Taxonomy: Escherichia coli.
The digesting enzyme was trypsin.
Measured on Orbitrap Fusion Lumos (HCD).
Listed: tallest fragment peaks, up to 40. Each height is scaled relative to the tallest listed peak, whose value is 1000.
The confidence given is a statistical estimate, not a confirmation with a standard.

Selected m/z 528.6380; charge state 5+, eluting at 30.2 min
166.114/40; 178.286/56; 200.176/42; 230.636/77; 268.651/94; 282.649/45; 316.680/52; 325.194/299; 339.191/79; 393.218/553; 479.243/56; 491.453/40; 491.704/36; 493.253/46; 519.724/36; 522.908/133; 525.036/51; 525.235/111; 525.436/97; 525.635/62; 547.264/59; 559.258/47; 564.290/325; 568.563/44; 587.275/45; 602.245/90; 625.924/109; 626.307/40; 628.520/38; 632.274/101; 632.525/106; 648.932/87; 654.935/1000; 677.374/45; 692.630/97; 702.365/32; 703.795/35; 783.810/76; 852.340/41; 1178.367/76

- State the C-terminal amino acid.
  That is arginine (R).

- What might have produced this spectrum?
  LNHQAISATHC[Carbamidomethyl]C[Carbamidomethyl]EC[Carbamidomethyl]GDPIDERR
P(correct): 99%
Other contenders: -

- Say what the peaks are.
  654.935: y16 3+ | 393.218: y6 2+ | 564.290: b5 | 525.235: prec-NH3 5+ | 625.924: y15 3+ | 692.630: y17 3+ | 525.436: prec-NH3 5+ isotope | 602.245: y14 3+ | 339.191: b6 2+ | 230.636: y3 2+ | 783.810: y12 2+ | 525.635: prec-NH3 5+ 2nd isotope | 547.264: b5-NH3 | 479.243: y8 2+ | 525.036: prec-H2O 5+ | 559.258: y9 2+ | 493.253: b4 | 677.374: b6 | 282.649: b5 2+ | 568.563: y13 3+ | 852.340: y13 2+ | 166.114: y2 2+ | 703.795: y11 2+